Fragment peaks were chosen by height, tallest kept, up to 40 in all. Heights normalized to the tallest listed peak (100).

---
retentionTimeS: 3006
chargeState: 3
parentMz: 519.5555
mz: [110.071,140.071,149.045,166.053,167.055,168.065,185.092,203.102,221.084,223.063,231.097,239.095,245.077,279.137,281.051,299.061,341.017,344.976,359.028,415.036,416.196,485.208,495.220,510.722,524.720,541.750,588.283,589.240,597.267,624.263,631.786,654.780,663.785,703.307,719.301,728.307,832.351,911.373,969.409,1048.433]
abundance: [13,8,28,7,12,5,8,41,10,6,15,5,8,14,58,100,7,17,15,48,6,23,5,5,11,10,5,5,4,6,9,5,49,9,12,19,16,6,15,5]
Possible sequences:
1) TEDEIHEDTAHLM(+15.99)	99%
Calculated mass: 1555.6461 Da; Precursor mass error: -0.9 ppm; Intensity explained: 44%; Bond coverage: 10 of 12; From protein: Shugoshin (SGO1, Q08490); Residues: 450-462; Organism: Saccharomyces cerevisiae; Observed mass: 1555.645 Da; Peptide ends: one end was not made by the enzyme
Peak assignments:
663.785: y11++
203.102: a2
485.208: y8++
728.307: y12++
832.351: y7
231.097: b2
969.409: y8
279.137: y2
110.071: Imm-H
719.301: y12-H2O++
541.750: y9++
631.786: y11-CH4SO++
703.307: y6
245.077: internal-ED
166.053: y1
416.196: y3
495.220: internal-DEIH
654.780: y11-H2O++
588.283: y5
597.267: y10-H2O++

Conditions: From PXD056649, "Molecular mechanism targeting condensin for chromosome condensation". The sample was taken from Saccharomyces cerevisiae. The digesting enzyme was trypsin. These spectra were measured on Orbitrap Fusion Lumos.